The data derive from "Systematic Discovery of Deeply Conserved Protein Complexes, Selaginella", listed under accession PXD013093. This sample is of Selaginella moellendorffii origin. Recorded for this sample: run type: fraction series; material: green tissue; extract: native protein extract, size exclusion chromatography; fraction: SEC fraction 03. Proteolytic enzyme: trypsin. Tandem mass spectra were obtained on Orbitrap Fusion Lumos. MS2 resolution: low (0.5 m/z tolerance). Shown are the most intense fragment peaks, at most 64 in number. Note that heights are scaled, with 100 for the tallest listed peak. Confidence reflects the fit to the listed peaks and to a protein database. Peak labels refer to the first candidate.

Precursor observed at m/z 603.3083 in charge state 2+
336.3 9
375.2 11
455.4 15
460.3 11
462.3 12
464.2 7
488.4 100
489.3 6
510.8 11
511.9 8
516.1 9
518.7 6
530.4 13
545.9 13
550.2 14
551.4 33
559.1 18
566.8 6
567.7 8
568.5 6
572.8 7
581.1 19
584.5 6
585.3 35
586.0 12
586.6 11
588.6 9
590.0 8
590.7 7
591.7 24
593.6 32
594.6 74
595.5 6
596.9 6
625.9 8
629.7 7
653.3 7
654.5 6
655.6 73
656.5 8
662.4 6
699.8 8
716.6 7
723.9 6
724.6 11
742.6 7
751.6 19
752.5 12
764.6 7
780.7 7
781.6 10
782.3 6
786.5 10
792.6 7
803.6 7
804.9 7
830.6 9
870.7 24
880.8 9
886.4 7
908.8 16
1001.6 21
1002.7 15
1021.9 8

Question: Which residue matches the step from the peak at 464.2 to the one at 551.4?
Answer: A difference of 87.2 is observed; it matches serine (S), residue mass 87.0.

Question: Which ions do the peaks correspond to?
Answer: 336.3 = y3 | 464.2 = y4 | 551.4 = y5 | 751.6 = y7 | 455.4 = b4 | 655.6 = b6 | 742.6 = b7 | 870.7 = b8 | 1001.6 = b9 | 724.6 = b7-H2O | 594.6 = precursor-H2O++ | 656.5 = b6 isotope | 1002.7 = b9 isotope

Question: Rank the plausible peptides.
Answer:
1) VLLESLSQMDA | firm, 99%

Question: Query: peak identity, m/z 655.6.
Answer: The identity of the m/z 655.6 peak is b6: the first 6 residues (VLLESL), charge 1+.

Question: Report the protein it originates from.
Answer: Uncharacterized protein (SELMODRAFT_161001, D8T4R5), residues 181 to 191 (not unique: other genes encoding it, 1).

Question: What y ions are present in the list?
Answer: y3, y4, y5 and y7.